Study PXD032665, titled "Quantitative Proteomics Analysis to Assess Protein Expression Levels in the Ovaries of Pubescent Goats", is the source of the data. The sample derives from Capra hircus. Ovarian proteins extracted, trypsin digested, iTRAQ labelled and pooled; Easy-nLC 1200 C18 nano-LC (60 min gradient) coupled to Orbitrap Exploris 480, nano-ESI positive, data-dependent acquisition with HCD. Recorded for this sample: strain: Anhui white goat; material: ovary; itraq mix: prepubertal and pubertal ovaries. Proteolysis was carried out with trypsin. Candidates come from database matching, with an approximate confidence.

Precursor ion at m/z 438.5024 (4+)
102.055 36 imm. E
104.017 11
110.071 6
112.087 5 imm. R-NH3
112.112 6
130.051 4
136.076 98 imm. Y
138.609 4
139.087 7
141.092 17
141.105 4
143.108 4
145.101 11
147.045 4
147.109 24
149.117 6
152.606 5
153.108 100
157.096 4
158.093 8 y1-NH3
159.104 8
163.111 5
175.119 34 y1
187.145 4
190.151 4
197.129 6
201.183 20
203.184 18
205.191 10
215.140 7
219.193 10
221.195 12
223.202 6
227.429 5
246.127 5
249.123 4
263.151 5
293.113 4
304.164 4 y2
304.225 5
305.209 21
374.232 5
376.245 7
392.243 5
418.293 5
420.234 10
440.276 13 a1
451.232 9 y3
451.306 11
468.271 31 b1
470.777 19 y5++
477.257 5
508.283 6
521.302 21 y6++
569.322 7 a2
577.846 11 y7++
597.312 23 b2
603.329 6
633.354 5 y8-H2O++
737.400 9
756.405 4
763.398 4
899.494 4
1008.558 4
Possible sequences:
#1 [iTRAQ8plex]-YELTGK[iTRAQ8plex]FER: very strong
Molecular formula: C66[13C]14H127N19[15N]2O22; Monoisotopic mass: 1749.9875 Da; Precursor error: -4.0 ppm; Intensity explained: 41%; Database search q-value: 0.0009; Residues the ladder does not order: G5-K6